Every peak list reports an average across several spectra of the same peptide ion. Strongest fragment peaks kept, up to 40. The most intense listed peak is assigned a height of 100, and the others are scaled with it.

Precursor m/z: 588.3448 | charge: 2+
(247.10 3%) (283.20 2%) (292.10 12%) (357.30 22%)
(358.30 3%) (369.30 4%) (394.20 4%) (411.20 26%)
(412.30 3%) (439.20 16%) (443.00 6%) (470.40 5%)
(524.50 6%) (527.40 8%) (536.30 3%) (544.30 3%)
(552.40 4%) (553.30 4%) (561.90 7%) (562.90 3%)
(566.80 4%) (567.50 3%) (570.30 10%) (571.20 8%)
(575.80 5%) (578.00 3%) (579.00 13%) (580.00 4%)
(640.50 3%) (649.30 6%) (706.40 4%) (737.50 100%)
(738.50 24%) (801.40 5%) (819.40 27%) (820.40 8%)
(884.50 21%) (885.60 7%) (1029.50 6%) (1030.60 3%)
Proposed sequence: AGYFPLGLPIK (99%)
Share of listed intensity explained: 77%
Source protein: GYF domain-containing protein mpd2 (mpd2, O36025)
Residues: 413-423
Protein's organism: Schizosaccharomyces pombe
Residues whose order the peaks leave open: A1-G2, P9-I10
Marked peaks:
292.10 b3
357.30 y3
358.30 y3+i
369.30 y7(2+)
411.20 a4
439.20 b4
470.40 y4
524.50 y9(2+)
527.40 y5
536.30 b5
640.50 y6
649.30 b6
706.40 b7
737.50 y7
738.50 y7+i
801.40 b8-H2O
819.40 b8
820.40 b8+i
884.50 y8
885.60 y8+i
1029.50 b10

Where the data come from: Source species: Schizosaccharomyces pombe. Fragmentation by CID. Fragment masses are of low resolution, good to about 0.5 m/z.